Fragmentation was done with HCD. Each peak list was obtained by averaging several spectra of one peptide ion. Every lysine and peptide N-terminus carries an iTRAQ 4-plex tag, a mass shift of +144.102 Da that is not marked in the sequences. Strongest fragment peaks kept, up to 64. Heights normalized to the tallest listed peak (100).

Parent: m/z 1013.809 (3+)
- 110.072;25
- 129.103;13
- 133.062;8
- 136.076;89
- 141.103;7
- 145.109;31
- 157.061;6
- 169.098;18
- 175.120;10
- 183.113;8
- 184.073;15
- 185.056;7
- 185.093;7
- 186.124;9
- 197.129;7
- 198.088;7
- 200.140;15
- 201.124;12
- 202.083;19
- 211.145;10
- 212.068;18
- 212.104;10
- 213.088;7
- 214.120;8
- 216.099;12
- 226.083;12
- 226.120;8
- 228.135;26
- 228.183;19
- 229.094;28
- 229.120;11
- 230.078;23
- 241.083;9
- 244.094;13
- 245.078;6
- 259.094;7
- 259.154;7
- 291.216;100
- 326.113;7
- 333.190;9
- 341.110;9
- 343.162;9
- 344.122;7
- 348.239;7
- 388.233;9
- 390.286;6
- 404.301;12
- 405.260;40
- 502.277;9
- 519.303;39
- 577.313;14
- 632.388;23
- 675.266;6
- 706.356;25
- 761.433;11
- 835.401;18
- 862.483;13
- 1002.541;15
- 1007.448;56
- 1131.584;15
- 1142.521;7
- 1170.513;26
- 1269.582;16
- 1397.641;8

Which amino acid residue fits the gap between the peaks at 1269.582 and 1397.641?
The two peaks differ by 128.059; this matches glutamine (Q), residue mass 128.059.

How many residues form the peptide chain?
The peptide is 24 residues long.

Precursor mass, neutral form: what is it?
3038.405 Da, found by subtracting 1.00728 from the m/z and multiplying the difference by 3.

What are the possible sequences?
#1 TSPFEEGDYVQFSNVEGM(ox)TEINNK | 99%

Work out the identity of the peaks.
* 136.076 = Imm-Y
* 145.109 = tag ion
* 184.073 = internal SN-18
* 185.093 = internal SP
* 186.124 = internal NV-28
* 200.140 = internal VQ-28
* 201.124 = internal VE-28
* 202.083 = internal SN
* 214.120 = internal NV
* 228.135 = internal VQ
* 229.094 = internal NN
* 229.120 = internal VE
* 241.083 = internal EE-18
* 259.094 = internal EE
* 291.216 = y_1
* 333.190 = b_2
* 343.162 = internal NVE
* 388.233 = y_2-17
* 405.260 = y_2
* 502.277 = y_3-17
* 519.303 = y_3
* 577.313 = b_4
* 632.388 = y_4
* 675.266 = internal PFEEGD
* 706.356 = b_5
* 761.433 = y_5
* 835.401 = b_6
* 862.483 = y_6
* 1002.541 = y_8-64
* 1007.448 = b_8
* 1131.584 = y_9-64
* 1142.521 = a_9
* 1170.513 = b_9
* 1269.582 = b_10
* 1397.641 = b_11

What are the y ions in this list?
y1, y2, y3, y4, y5 and y6.

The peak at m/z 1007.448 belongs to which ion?
The ion b_8 gives the peak at m/z 1007.448; it corresponds to the first 8 residues (TSPFEEGD), charge 1+.

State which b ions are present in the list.
b2, b4, b5, b6, b8, b9, b10 and b11.